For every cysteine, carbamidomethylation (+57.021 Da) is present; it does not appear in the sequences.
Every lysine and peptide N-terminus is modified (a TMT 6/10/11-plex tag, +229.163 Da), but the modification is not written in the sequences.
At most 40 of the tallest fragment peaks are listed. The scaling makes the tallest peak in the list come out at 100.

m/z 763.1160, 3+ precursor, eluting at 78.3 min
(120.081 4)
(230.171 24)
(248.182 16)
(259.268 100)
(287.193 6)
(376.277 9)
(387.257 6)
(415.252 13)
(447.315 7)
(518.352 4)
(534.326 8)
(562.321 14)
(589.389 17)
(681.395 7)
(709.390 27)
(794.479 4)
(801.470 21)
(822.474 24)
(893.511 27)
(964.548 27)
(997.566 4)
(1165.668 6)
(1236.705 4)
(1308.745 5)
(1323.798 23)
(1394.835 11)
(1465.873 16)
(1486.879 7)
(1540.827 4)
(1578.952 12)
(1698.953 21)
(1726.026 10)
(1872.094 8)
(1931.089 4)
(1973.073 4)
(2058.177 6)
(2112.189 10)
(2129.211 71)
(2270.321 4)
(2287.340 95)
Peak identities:
F immonium: 120.081
intact tag: 230.171
b1: 287.193
y1: 376.277
a2: 387.257
b2: 415.252
y2: 447.315
y3: 518.352
a3: 534.326
b3: 562.321
y4: 589.389
a4: 681.395
b4: 709.390
a5: 794.479
y6: 801.470
b5: 822.474
b6: 893.511
b7: 964.548
y8-17: 997.566
y11: 1323.798
y12: 1394.835
y13: 1465.873
b12: 1486.879
y14: 1578.952
b14: 1698.953
y15: 1726.026
precursor: 2287.340
Potential peptides:
1. GQFFLAAPVLGRPDAAAK | 0.99
Modifications: only the fixed ones
Chemical formula: C101[13C]8H173N25[15N]2O26
Precursor mass error: +0.3 ppm
Cleavages seen: 12 of 17
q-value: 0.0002
Protein match: Uncharacterized oxidoreductase YfjR (yfjR, O34969)
Location: 112-129
Stretches of unproven order: P8-R12, P13-D14

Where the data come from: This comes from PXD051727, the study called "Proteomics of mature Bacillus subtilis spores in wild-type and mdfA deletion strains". The sample originates from Bacillus subtilis PY79. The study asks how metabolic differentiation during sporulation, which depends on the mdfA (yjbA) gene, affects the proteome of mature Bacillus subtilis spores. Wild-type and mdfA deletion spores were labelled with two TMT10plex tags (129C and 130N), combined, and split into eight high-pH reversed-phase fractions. Sample details: strain: PY79; material: mature spores; extract: high pH reversed-phase peptide fraction; fraction: 8. The peptides come from proteins digested with trypsin. The data come from Orbitrap Fusion.